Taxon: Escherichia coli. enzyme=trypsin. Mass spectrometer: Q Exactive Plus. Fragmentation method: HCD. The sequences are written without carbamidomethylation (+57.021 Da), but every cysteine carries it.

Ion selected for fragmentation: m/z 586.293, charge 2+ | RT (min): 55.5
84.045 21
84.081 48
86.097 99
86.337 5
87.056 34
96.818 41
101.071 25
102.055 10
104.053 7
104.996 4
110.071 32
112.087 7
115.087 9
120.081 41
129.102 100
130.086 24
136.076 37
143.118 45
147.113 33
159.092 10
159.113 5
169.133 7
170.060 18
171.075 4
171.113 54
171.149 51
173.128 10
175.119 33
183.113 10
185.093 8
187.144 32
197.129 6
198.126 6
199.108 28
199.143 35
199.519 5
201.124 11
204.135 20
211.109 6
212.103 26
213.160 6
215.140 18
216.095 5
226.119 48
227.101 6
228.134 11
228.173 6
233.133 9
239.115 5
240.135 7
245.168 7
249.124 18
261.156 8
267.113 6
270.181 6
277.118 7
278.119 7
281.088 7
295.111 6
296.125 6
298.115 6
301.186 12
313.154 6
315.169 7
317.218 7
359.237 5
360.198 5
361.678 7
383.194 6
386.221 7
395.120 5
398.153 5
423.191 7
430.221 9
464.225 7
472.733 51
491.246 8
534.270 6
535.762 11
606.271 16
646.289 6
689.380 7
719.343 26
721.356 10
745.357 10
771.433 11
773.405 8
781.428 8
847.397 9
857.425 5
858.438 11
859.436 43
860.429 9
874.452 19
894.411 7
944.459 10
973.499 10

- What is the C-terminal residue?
  K, lysine.

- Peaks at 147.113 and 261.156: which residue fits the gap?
  The gap equals 114.043 and corresponds to asparagine (N), which has a residue mass of 114.043.

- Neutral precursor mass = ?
  Neutral mass = 2 × (m/z − 1.00728) = 1170.571 Da.

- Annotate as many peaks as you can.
  147.11 y1 +K, 261.16 y2 +N, 534.27 y4 +LC, 859.44 y7 +PDI, 430.22 y7++, 199.11 b2 +TP, 313.15 b3 +N, 129.10 y1-H2O, 130.09 y1-NH3, 745.36 y6-NH3, 296.13 b3-NH3, 894.41 b8-NH3, 171.11 a2, 84.08 Imm-K-NH3, 86.10 Imm-L/I, 87.06 Imm-N

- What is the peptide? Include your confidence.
  TPNPDILCNK [99%]

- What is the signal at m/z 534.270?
  The peak at m/z 534.270 comes from y4, that is, the last 4 residues (LCNK), charge 1+.

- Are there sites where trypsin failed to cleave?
  No site was missed.

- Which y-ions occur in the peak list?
  y1, y2, y4 and y7.